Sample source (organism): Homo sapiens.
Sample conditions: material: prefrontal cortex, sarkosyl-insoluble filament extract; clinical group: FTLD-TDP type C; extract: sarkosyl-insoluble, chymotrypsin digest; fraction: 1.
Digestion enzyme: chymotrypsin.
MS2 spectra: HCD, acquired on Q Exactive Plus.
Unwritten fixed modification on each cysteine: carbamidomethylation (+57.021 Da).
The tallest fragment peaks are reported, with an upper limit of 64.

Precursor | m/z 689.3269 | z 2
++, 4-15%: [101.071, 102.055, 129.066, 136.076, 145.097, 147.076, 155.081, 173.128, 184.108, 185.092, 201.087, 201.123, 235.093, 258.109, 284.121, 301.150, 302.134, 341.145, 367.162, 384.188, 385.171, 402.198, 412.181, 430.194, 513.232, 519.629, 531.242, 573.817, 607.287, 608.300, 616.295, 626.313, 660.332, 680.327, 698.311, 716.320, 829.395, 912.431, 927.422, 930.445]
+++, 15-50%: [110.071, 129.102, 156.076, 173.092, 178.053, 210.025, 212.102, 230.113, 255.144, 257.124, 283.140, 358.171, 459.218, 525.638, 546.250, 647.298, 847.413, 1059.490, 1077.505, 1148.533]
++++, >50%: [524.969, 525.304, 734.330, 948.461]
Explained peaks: 156.08 [y1] | 257.12 [y2] | 358.17 [y3] | 459.22 [y4] | 546.25 [y5] | 647.30 [y6] | 734.33 [y7] | 847.41 [y8] | 948.46 [y9] | 1077.51 [y10] | 1148.53 [y11] | 129.07 [b2] | 230.11 [b3] | 301.15 [b4] | 430.19 [b5] | 531.24 [b6] | 716.32 [y7-H2O] | 930.45 [y9-H2O] | 1059.49 [y10-H2O] | 616.30 [y12-H2O(2+)] | 212.10 [b3-H2O] | 283.14 [b4-H2O] | 412.18 [b5-H2O] | 513.23 [b6-H2O] | 626.31 [b7-H2O] | 101.07 [a2] | 402.20 [a5] | 680.33 [parent-H2O(2+)] | 145.10 [internal AT-CO] | 155.08 [internal AT-H2O] | 173.09 [internal AT] | 173.13 [internal LS-CO] | 201.09 [internal AE] | 201.12 [internal LS] | 284.12 [internal TAE-H2O] | 302.13 [internal TAE] | 102.06 [imm E] | 110.07 [imm H]
Rank 1: GATAETLSTSTTTH (very high, 99%)
Modified residues: none; Formula: C55H92N16O25; Matched intensity: 62%; Bond coverage: 12 of 13; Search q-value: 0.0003; Observed mass: 1376.639 Da; Termini: one end was not made by the enzyme; Residues whose order the peaks leave open: G1-A2